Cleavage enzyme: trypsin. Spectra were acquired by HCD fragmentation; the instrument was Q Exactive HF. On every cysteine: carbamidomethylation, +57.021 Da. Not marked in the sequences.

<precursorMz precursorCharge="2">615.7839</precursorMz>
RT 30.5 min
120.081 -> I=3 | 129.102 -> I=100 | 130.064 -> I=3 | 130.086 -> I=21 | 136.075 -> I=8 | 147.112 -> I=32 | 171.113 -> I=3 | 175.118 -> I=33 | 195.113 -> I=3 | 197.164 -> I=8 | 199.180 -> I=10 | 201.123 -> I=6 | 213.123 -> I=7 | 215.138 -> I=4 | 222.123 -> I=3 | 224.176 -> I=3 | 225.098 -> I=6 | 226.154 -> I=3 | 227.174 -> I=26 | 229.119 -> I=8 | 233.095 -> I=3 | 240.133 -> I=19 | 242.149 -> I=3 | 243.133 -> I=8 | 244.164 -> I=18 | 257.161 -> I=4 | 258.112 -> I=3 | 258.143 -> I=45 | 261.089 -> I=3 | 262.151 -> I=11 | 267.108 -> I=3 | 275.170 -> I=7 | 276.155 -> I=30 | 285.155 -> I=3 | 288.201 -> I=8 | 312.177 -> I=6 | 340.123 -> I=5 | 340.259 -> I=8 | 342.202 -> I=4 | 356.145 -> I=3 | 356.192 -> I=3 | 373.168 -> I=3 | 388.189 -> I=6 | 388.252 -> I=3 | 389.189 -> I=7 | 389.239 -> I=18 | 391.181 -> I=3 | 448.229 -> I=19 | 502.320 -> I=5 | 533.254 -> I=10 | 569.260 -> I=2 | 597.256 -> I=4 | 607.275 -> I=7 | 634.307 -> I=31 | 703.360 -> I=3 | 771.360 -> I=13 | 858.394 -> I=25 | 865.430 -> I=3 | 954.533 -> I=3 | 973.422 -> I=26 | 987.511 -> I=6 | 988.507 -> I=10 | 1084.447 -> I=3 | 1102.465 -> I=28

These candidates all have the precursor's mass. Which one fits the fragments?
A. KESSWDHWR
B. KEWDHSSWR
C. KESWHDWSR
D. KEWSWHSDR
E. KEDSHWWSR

Candidate E, KEDSHWWSR.

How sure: 99%
Peaks accounted for: 175.118 -> y1 | 240.133 -> b2-H2O | 258.143 -> b2 | 262.151 -> y2 | 340.123 -> int(DSH) | 356.145 -> b3-NH3 | 373.168 -> b3 | 448.229 -> y3 | 597.256 -> b5 | 607.275 -> precursor-NH3^2 | 634.307 -> y4 | 771.360 -> y5 | 858.394 -> y6 | 973.422 -> y7 | 1084.447 -> y8-H2O | 1102.465 -> y8
Probable co-eluting peptide: KLGNLAVAADEK (2+), giving 147.112 -> y1 | 276.155 -> y2 | 391.181 -> y3 | 533.254 -> y5 | 703.360 -> y7 | 987.511 -> y10